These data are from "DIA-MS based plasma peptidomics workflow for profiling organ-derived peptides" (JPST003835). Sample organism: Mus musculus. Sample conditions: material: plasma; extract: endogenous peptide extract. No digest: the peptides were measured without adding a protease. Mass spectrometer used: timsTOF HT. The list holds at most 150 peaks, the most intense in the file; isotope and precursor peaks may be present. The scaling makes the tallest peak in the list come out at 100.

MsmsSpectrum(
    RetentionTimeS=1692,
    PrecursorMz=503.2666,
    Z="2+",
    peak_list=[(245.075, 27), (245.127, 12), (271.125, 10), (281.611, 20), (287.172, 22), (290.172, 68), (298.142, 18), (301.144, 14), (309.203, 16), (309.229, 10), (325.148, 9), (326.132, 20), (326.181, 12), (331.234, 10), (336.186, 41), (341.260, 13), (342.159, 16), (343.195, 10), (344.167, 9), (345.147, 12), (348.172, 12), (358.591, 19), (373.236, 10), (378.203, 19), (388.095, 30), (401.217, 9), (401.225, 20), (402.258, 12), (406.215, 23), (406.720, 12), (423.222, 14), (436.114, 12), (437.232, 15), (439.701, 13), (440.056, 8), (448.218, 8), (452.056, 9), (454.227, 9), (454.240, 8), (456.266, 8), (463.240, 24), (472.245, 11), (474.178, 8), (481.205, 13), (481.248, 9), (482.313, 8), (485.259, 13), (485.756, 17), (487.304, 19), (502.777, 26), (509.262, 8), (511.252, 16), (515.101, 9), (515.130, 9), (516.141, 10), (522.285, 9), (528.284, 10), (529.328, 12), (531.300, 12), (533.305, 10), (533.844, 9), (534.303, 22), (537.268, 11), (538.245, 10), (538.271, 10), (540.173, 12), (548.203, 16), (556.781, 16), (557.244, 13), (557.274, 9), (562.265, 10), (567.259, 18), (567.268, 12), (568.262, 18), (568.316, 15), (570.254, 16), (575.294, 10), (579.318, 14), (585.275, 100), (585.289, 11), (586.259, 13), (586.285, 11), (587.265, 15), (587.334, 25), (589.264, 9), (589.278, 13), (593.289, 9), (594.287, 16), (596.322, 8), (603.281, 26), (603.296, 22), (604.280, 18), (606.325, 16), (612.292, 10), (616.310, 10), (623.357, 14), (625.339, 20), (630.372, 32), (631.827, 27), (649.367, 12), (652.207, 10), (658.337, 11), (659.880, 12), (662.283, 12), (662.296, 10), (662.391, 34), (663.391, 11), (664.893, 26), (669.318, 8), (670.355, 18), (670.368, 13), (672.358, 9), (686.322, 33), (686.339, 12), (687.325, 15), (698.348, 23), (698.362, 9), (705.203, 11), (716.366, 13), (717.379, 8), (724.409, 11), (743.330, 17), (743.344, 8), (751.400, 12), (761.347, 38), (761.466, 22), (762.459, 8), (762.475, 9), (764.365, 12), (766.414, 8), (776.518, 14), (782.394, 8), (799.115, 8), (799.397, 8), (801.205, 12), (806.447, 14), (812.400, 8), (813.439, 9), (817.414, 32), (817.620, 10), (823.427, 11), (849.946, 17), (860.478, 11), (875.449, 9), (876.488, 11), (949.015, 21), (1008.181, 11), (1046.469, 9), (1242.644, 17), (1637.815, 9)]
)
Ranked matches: {"EDVKMITGL": 0.99}
PTMs: none
Monoisotopic mass: 1004.5212 Da
Precursor error: -2.6 ppm
Bonds covered: 7 of 8
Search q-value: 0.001
Protein match: DNA replication licensing factor MCM2 (Mcm2, P97310)
Location: 459-467
Organism: Mus musculus
Precursor neutral mass: 1004.519 Da
Residues the ladder does not order: G8-L9
Annotation: 585.275 b5-18, 290.172 y3, 662.391 y6, 817.414 b7, 245.075 b2, 603.281 b5, 698.348 b6-18, 534.303 y5, 761.466 y7, 326.132 b3-18, 604.280 b5 isotope, 586.259 b5-17, 716.366 b6, 472.245 b4, 663.391 y6 isotope, 876.488 y8, 454.227 b4-18, 762.475 y7 isotope, 799.397 b7-18